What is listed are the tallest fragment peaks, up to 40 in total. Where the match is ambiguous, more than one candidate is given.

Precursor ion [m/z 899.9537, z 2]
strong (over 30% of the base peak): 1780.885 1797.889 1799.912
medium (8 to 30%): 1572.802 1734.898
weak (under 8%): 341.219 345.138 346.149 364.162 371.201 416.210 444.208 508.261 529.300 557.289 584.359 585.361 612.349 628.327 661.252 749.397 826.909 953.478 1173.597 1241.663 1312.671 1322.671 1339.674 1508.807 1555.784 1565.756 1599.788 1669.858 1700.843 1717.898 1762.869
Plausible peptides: {"EPHINAQIM(ox)QLHHSK": "probable"}
Molecular formula: C77H123N25O23S | Calculated monoisotopic mass: 1797.8944 Da | Intensity explained: 15% | Bonds covered: 9 of 14 | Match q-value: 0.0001 | Protein's organism: Mus musculus | Measured neutral mass: 1797.893 Da | Residues whose order the peaks leave open: N5-M9, Q10-L11
What each peak is:
y3	371.201
y4	508.261
y6	749.397
y11	1322.671
y13	1572.802
y14	1669.858
b3	364.162
b13	1565.756
b14^2	826.909
y13-CH4SO	1508.807
y13-NH3	1555.784
b3-H2O	346.149

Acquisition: The sample is from Mus musculus. For digestion, trypsin was used. Spectrometer: timsTOF Pro. Fragments with a clear isotope pattern were recalculated as singly charged ions.